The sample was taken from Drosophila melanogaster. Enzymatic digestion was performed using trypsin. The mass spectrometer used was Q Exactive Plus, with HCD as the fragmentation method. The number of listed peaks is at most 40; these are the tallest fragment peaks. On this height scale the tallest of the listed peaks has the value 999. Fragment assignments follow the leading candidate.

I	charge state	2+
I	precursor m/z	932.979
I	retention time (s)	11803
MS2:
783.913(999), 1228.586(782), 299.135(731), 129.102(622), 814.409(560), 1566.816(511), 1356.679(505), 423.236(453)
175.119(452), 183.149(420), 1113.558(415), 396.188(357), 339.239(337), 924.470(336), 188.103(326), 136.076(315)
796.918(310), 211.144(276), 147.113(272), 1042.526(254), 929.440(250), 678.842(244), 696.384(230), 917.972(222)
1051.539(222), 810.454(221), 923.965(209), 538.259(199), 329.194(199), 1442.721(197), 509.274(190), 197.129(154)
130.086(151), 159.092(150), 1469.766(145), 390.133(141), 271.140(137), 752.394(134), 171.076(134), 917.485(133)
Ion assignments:
136.076	immonium Y
171.076	b(2)
175.119	y(1)
183.149	int PI-28
211.144	int PI
271.140	a(3)
299.135	b(3)
339.239	int PIK
396.188	b(4)
423.236	y(3)
509.274	b(5)
538.259	y(4)
678.842	y(11)^2+
752.394	b(7)
783.913	y(13)^2+
814.409	y(6)
923.965	prec-18^2+
924.470	prec-17^2+
929.440	y(7)
1042.526	y(8)
1051.539	b(10)
1113.558	y(9)
1228.586	y(10)
1356.679	y(11)
1442.721	b(13)
1469.766	y(12)
1566.816	y(13)
Leading candidate: (+26.02)-SGQPIKDALDYIDFTR, probability 90%
Mods: an acetaldehyde adduct on the N-terminus
Calculated monoisotopic mass: 1863.9367 Da
Bond coverage: 12 of 15
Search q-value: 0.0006
Protein: Spectrin alpha chain (alpha-Spec, P13395)
Residues: 2395-2410
Protein's organism: Drosophila melanogaster
Measured neutral mass: 1863.943 Da
Stretches of unproven order: S1-G2, Y11-I12, F14-T15